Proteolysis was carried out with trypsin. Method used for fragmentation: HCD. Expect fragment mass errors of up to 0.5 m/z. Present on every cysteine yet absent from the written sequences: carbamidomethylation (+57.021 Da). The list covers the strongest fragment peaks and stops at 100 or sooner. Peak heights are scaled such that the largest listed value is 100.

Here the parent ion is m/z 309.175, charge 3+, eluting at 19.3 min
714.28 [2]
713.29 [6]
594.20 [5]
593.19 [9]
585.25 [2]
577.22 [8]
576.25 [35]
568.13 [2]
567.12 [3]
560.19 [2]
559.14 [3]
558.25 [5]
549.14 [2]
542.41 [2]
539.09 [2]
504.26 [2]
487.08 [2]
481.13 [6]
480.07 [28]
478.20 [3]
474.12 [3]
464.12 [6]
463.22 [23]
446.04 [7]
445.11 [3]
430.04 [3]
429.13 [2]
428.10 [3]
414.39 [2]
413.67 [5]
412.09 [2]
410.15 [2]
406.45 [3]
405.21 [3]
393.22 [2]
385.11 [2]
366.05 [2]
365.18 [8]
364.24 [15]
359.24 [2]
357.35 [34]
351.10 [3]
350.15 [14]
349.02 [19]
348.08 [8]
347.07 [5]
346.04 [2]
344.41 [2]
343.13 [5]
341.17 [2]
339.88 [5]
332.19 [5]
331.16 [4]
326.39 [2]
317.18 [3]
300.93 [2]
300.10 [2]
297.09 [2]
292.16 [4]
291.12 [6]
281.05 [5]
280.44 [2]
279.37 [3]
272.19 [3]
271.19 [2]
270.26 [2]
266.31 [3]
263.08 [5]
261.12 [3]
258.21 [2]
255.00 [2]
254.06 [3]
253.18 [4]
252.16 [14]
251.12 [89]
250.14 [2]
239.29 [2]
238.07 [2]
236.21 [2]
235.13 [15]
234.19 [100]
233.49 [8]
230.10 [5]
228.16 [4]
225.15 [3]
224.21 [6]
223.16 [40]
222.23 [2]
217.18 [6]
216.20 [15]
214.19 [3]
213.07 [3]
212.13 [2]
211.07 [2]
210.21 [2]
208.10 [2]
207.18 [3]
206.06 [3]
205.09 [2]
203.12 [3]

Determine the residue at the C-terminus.
Lysine, i.e. K.

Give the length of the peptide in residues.
Residue count: 8.

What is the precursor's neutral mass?
924.503 Da = 3 × (m/z − 1.00728).

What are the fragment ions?
* 234.19 = y2 +SK
* 349.02 = y3 +D
* 576.25 = y5 +IN
* 713.29 = y6 +H
* 357.35 = y6++
* 213.07 = b2 +VL
* 223.16 = b4-H2O++ or y4-H2O++
* 463.22 = b4 or y4
* 714.28 = y6 13C

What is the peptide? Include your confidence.
  VLHINDSK | 99%

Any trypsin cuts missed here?
Missed sites: 0.

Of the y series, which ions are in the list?
y2, y3, y5 and y6.